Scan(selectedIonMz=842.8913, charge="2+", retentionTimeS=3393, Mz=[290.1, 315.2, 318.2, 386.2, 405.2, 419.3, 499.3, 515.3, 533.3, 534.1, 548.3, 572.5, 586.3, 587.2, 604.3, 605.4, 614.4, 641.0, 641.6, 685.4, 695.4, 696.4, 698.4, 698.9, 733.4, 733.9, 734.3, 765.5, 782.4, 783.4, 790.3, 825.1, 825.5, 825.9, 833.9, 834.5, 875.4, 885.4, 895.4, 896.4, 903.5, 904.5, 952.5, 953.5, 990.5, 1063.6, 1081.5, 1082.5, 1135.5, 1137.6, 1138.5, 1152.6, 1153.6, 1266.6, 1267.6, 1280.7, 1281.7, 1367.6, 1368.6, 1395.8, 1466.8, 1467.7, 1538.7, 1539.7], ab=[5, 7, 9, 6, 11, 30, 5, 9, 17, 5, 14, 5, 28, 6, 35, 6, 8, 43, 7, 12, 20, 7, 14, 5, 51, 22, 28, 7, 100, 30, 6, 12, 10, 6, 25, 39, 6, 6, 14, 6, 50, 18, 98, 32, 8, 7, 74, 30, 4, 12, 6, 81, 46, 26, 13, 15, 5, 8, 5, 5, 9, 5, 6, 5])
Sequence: SMADKAEGISFETGNK (high, 99%)
Modifications: none; Intensity explained: 88%; Protein: Uncharacterized protein (AB1Y20_012341, A0AB34INU4); Precursor neutral mass: 1683.768 Da; Specificity: one end was not made by the enzyme
Annotation:
290.1 b3
318.2 y3
405.2 b4
419.3 y4
515.3 b5-H2O
533.3 b5
534.1 b5 iso1
548.3 y5
586.3 b6-H2O
604.3 b6
605.4 b6 iso1
641.0 y12^2
695.4 y6
696.4 y6 iso1
698.4 y13^2
733.4 b7
733.9 y14^2
765.5 y7-NH3
782.4 y7
783.4 y7 iso1
790.3 b8
833.9 precursor-H2O^2
875.4 a9
885.4 b9-H2O
895.4 y8
896.4 y8 iso1
903.5 b9
904.5 b9 iso1
952.5 y9
953.5 y9 iso1
990.5 b10
1063.6 y10-H2O
1081.5 y10
1082.5 y10 iso1
1135.5 y11-NH3
1137.6 b11
1138.5 b11 iso1
1152.6 y11
1153.6 y11 iso1
1266.6 b12
1267.6 b12 iso1
1280.7 y12
1281.7 y12 iso1
1367.6 b13
1368.6 b13 iso1
1395.8 y13
1466.8 y14
1467.7 y14 iso1
1538.7 b15
1539.7 b15 iso1

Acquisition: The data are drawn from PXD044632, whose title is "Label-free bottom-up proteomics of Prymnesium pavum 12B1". The material is from Prymnesium parvum. Experimental condition: strain: 12B1; material: lyophilized cell pellet; extract: tryptic peptides (urea/SDS lysate). Protease used: trypsin. Fragmentation: CID; instrument: Orbitrap Fusion. Expect fragment mass errors of up to 0.5 m/z.